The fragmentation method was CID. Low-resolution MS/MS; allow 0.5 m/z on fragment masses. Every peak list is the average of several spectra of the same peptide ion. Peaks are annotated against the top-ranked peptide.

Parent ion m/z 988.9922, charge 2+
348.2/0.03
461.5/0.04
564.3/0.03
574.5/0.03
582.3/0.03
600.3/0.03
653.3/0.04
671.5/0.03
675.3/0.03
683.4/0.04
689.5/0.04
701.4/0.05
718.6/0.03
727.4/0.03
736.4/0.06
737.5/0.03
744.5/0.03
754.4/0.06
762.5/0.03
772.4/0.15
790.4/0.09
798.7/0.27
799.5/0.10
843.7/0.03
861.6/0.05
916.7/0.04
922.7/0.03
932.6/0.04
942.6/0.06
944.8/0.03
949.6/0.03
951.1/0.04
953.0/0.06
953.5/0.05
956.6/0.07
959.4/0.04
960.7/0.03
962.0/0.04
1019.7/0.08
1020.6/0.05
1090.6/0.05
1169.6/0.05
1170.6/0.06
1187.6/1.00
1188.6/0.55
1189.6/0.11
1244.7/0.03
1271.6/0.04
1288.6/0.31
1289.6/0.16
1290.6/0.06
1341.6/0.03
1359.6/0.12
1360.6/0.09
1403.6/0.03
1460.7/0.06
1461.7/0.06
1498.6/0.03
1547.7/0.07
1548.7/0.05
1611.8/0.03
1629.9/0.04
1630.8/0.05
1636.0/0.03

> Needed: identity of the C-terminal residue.
Lysine, K.

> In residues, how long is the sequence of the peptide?
Residue count: 21.

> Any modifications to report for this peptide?
No modification to report.

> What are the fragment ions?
{"y12": 1187.6, "y12 isotope": 1188.6, "y13": 1288.6, "y13 isotope": 1289.6, "b9-18 or y7-18": 772.4, "y14": 1359.6, "y14 isotope": 1360.6, "y7 or b9": 790.4, "y10": 1019.7, "y16": 1547.7, "y15 isotope": 1461.7, "y15": 1460.7, "y16 isotope": 1548.7, "y11": 1090.6, "y20^2": 953.5, "y10 isotope": 1020.6, "b18 isotope": 1630.8, "y9": 932.6, "b18": 1629.9, "y13-17": 1271.6, "b18-18": 1611.8, "y3": 348.2, "y5": 574.5, "b16": 1403.6, "b7-18": 600.3, "b17-18": 1498.6, "y14-18": 1341.6}

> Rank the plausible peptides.
1. APSSSSTATPASAASEIISNK (0.99)

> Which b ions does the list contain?
b16 and b18.

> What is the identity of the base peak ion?
The peak at m/z 1187.6 is the ion y12, which here means the last 12 residues (PASAASEIISNK), charge 1+.